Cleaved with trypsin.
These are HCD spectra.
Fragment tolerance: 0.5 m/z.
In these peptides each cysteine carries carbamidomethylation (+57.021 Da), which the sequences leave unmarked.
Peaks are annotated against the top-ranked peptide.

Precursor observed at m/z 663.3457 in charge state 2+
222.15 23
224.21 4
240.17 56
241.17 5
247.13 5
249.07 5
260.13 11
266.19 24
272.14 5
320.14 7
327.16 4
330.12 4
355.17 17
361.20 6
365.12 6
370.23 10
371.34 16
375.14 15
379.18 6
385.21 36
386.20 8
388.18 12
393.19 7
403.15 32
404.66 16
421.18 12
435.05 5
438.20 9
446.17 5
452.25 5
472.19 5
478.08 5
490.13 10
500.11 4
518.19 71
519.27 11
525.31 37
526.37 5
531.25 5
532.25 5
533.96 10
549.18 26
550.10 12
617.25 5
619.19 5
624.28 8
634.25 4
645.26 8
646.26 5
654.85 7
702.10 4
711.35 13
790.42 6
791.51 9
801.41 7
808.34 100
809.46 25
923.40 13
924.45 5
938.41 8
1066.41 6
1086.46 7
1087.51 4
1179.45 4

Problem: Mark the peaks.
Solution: 260.13 [y2 +LK] | 388.18 [y3 +Q] | 525.31 [y4 +H] | 624.28 [y5 +V] | 711.35 [y6 +S] | 808.34 [y7 +P] | 404.66 [y7^2] | 923.40 [y8 +D] | 1086.46 [y9 +Y] | 240.17 [b2 +[-17.0265]-QK] | 403.15 [b3 +Y] | 518.19 [b4 +D] | 801.41 [b7 +PSV] | 938.41 [b8 +H] | 1066.41 [b9 +Q] | 533.96 [b9^2] | 1179.45 [b10 +L] | 370.23 [y3-H2O] | 790.42 [y7-H2O] | 222.15 [b2-H2O] | 385.21 [b3-H2O] | 500.11 [b4-H2O] | 375.14 [a3] | 490.13 [a4] | 519.27 [b4+i] | 526.37 [y4+i] | 809.46 [y7+i] | 924.45 [y8+i] | 1087.51 [y9+i]

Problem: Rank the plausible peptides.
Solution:
#1 [-17.0265]-QKYDPSVHQLK, probability 99%

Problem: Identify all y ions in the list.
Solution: y2, y3, y4, y5, y6, y7, y8 and y9.

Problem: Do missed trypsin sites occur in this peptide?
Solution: Number missed: 1, directly after K2.

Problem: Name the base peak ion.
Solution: The peak at m/z 808.34 is assigned to y7, which represents the last 7 residues (PSVHQLK), charge 1+.